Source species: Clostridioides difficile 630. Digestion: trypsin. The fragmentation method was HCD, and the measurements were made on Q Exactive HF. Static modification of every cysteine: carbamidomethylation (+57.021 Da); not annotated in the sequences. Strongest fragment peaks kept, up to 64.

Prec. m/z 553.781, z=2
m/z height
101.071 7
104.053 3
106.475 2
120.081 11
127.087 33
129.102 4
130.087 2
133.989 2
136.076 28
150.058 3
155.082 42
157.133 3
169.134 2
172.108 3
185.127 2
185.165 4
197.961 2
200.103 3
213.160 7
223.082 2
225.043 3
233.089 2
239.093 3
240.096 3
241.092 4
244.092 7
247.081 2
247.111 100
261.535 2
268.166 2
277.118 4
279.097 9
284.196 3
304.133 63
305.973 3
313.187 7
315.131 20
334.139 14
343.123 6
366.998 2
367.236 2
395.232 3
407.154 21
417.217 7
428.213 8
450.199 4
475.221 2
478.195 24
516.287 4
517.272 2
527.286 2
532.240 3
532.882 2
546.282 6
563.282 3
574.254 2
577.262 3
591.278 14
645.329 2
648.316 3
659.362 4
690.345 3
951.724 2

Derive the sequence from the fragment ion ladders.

The precursor at m/z 553.781, charge 2+, has a neutral mass of 1105.547 Da.

Beginning at water plus a proton (19.018), read the y ions from the C-terminus:
y1 150.058: +131.040 = M
y2 247.111: +97.053 = P
y3 304.133: +57.022 = G
y4 417.217: +113.084 = L/I
y5 516.287: +99.070 = V
Whole peptide (MH+) minus the last y ion: 590.27 = a gap of unknown composition

b series, read from the N-terminus, starting from a proton (1.007):
b2 279.097: +278.090 = a gap that could be D + Y, or F + M, or M + M(+15.99)
b3 407.154: +128.057 = Q
b4 478.195: +71.041 = A
b5 591.278: +113.083 = L/I
b6 690.345: +99.067 = V

So far the sequence reads <gap 278.090>QALVLGPM, with masses in place of the unread parts. Any L could be I.

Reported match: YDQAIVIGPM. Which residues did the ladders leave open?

The gap of 278.090 is YD, calculated 278.090.
The peptide's calculated mass is 1105.548 Da.

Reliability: 99%
Interpreted peaks:
101.071  Imm-Q
104.053  Imm-M
127.087  internal GP-CO
136.076  Imm-Y
150.058  y1
155.082  internal GP
157.133  internal AI-CO
172.108  internal QA-CO
185.127  internal AI
185.165  internal IV-CO
200.103  internal QA
213.160  internal IV
244.092  internal DQ
247.111  y2
268.166  internal IGP
279.097  b2
284.196  internal AIV
304.133  y3
313.187  internal QAI
315.131  internal DQA
367.236  internal VIGP
407.154  b3
417.217  y4
428.213  internal DQAI
450.199  a4
478.195  b4
516.287  y5
563.282  a5
574.254  b5-NH3
591.278  b5
690.345  b6